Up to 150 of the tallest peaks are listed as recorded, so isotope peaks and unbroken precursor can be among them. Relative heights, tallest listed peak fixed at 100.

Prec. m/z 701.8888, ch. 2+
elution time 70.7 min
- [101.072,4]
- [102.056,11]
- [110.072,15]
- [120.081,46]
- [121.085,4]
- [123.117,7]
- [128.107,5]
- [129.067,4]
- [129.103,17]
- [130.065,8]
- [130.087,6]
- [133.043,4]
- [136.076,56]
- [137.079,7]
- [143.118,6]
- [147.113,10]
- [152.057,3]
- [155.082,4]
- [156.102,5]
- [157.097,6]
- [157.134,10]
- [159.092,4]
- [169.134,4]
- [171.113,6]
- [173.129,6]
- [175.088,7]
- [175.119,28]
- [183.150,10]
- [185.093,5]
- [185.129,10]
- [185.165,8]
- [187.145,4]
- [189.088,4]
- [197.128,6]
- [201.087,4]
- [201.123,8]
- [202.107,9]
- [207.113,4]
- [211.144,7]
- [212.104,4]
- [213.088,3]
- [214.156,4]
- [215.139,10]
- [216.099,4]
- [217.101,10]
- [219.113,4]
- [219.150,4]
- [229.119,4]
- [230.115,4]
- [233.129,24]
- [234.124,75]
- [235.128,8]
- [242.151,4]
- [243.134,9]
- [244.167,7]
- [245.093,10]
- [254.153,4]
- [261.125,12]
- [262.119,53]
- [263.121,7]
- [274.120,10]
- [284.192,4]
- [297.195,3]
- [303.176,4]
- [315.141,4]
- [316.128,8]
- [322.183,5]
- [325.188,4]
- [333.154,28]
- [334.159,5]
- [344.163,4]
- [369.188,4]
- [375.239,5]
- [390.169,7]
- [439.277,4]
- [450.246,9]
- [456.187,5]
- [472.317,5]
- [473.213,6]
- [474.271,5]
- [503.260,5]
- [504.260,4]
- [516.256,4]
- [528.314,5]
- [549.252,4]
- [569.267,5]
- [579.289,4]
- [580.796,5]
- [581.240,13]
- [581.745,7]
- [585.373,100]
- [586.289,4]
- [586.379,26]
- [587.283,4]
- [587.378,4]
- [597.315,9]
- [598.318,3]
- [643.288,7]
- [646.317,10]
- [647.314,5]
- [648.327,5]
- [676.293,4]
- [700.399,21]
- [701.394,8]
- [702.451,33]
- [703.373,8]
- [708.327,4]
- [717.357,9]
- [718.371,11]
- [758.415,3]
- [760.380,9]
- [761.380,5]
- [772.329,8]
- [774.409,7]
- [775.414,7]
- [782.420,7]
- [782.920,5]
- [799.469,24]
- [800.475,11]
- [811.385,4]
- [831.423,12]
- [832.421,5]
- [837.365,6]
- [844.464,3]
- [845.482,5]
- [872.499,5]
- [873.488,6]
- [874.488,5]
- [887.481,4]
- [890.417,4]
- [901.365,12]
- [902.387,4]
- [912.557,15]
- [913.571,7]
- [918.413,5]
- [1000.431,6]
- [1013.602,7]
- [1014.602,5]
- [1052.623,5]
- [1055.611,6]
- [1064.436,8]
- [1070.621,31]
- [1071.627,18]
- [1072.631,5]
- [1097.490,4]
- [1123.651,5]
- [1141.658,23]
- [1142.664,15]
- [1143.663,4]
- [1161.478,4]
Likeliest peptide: NFAGTLVDPITVR
Estimated confidence: near certain
Modified residues: none
Chemical formula: C63H103N17O19
Monoisotopic mass: 1401.7616 Da
Protein match: 2Fe-2S ferredoxin-type domain-containing protein (Esi_0388_0013, D8LM70)
Order taken from the database: N1-F2, V7-D8, P9-I10, T11-V12
Explained peaks:
mz,ion
175.119,y1
375.239,y3
585.373,y5
799.469,y7
912.557,y8
1013.602,y9
1070.621,y10
1141.658,y11
262.119,b2
333.154,b3
1123.651,y11-H2O
245.093,b2-NH3
316.128,b3-NH3
473.213,b5-H2O
587.283,b6-NH3
234.124,a2
101.072,AG-CO internal
129.067,AG internal
173.129,TV-CO internal
183.150,PI-CO internal
185.093,DP-CO internal
187.145,TL-CO internal
197.128,TL-H2O internal
201.123,TV internal
211.144,PI internal
212.104,AGT-H2O internal
213.088,DP internal
215.139,TL internal
219.113,FA internal
230.115,AGT internal
120.081,imm F
121.085,imm F iso1
235.128,a2 iso1
263.121,b2 iso1
334.159,b3 iso1
586.379,y5 iso1
587.378,y5 iso2
800.475,y7 iso1
1014.602,y9 iso1
1071.627,y10 iso1
1072.631,y10 iso2
1142.664,y11 iso1
1143.663,y11 iso2

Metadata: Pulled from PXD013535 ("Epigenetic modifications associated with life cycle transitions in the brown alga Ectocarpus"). Source organism: Ectocarpus siliculosus. Recorded for this sample: strain: Ec32; material: histones from isolated nuclei; extract: acid-extracted histones, SDS-PAGE gel band, protease digest. The proteins were cleaved with trypsin. Acquisition details: instrument Q Exactive HF-X, fragmentation HCD.